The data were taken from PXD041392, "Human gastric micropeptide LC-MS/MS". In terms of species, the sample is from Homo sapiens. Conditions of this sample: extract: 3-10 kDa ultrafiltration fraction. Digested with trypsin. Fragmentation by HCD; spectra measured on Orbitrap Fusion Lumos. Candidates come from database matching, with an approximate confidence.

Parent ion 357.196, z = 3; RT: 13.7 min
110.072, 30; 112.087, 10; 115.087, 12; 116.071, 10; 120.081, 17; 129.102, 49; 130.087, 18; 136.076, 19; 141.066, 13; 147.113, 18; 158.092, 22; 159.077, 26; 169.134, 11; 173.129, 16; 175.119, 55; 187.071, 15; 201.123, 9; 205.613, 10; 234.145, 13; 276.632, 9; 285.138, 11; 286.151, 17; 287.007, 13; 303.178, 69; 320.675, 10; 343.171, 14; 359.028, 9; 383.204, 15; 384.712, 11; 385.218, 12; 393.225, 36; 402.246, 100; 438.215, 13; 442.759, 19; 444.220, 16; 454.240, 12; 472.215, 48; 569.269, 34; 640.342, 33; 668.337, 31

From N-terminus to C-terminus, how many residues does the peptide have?
A total of 10 residues.

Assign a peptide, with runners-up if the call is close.
DAREPVVGAR
Conf.: 99%

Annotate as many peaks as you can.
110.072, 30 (?); 112.087, 10 (immonium R-NH3); 115.087, 12 (?); 116.071, 10 (?); 120.081, 17 (?); 129.102, 49 (?); 130.087, 18 (?); 136.076, 19 (?); 141.066, 13 (?); 147.113, 18 (?); 158.092, 22 (y1-NH3); 159.077, 26 (a2); 169.134, 11 (?); 173.129, 16 (?); 175.119, 55 (y1); 187.071, 15 (b2); 201.123, 9 (?); 205.613, 10 (?); 234.145, 13 (?); 276.632, 9 (?); 285.138, 11 (b5^2); 286.151, 17 (y3-NH3); 287.007, 13 (?); 303.178, 69 (y3); 320.675, 10 (?); 343.171, 14 (b3); 359.028, 9 (?); 383.204, 15 (internal REP); 384.712, 11 (?); 385.218, 12 (y4-NH3); 393.225, 36 (?); 402.246, 100 (y4); 438.215, 13 (?); 442.759, 19 (?); 444.220, 16 (a4); 454.240, 12 (internal AREP); 472.215, 48 (b4); 569.269, 34 (b5); 640.342, 33 (a6); 668.337, 31 (b6)